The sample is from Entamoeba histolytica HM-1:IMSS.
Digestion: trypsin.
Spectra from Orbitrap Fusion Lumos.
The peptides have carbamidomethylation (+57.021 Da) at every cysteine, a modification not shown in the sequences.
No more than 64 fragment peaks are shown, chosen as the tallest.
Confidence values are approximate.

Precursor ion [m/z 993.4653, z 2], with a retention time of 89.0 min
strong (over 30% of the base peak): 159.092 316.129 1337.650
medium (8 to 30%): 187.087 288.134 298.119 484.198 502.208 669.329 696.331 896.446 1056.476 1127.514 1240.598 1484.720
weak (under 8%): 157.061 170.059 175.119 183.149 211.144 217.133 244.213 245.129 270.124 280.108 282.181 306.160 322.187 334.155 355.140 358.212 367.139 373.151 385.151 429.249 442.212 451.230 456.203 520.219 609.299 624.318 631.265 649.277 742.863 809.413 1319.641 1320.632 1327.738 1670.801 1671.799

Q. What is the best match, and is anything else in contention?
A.
#1 EWWFPLACSISGTEFR (0.99)

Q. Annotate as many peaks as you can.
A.
159.092 imm W
175.119 y1
183.149 internal-PL-CO
211.144 internal-PL
217.133 internal-FP-CO
245.129 internal-FP
282.181 internal-PLA
288.134 a2
298.119 b2-H2O
306.160 internal-WF-CO
316.129 b2
322.187 y2
334.155 internal-WF
358.212 internal-FPL
429.249 internal-FPLA
442.212 internal-PLAC
451.230 y3
484.198 b3-H2O
502.208 b3
609.299 y5
631.265 b4-H2O
649.277 b4
669.329 y12²⁺
696.331 y6
742.863 y13²⁺
809.413 y7
896.446 y8
1056.476 y9
1127.514 y10
1240.598 y11
1319.641 y12-H2O
1320.632 y12-NH3
1337.650 y12
1484.720 y13
1670.801 y14
1671.799 y14 iso1

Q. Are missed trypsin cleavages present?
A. No missed sites.

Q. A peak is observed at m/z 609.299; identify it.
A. For m/z 609.299, the assignment is y5: the last 5 residues (GTEFR), charge 1+.

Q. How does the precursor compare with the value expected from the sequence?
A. By calculation the m/z is 993.4644, which means an error of +0.9 ppm.

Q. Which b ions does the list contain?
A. b2, b3 and b4.